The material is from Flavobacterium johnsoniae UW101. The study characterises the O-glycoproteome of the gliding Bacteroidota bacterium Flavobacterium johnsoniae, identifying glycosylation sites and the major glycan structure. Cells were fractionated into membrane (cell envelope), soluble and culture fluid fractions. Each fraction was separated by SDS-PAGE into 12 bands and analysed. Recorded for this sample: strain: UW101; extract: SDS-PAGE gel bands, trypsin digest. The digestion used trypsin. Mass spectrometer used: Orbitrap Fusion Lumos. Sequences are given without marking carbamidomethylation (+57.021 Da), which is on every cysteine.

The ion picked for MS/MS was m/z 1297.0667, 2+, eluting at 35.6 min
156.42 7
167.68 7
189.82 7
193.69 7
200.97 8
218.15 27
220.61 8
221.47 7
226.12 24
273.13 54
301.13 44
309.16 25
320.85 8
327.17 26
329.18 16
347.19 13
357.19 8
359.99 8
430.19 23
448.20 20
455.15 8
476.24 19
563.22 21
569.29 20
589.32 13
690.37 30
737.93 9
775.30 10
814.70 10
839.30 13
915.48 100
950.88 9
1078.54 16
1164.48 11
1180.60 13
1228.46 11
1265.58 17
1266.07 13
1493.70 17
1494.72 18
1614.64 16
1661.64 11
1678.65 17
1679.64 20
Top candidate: HYFDM[Oxidation]ENFGAADTYPQTLEEAK, probability 0.99
Theoretical neutral mass: 2592.1115 Da | Bond coverage: 12 of 21 | Protein match: S1/P1 Nuclease (Fjoh_2882, A5FFX0) | Protein positions: 79-100 | Organism: Flavobacterium johnsoniae | Observed mass: 2592.119 Da | Residues the ladder does not order: H1-Y2, M5-E6, N7-F8, G9-T13, P15-Q16, A21-K22
Peak annotations: 218.15 = y2, 347.19 = y3, 476.24 = y4, 589.32 = y5, 690.37 = y6, 915.48 = y8, 1078.54 = y9, 1493.70 = y14, 301.13 = b2, 448.20 = b3, 563.22 = b4, 839.30 = b6, 1678.65 = b14, 329.18 = y3-H2O, 430.19 = b3-H2O, 775.30 = b6-CH4SO, 1164.48 = b10-CH4SO, 1614.64 = b14-CH4SO, 273.13 = a2, 226.12 = internal-PQ, 309.16 = internal-PQT-H2O, 327.17 = internal-PQT, 569.29 = internal-PQTLE, 1494.72 = y14 M+1, 1679.64 = b14 M+1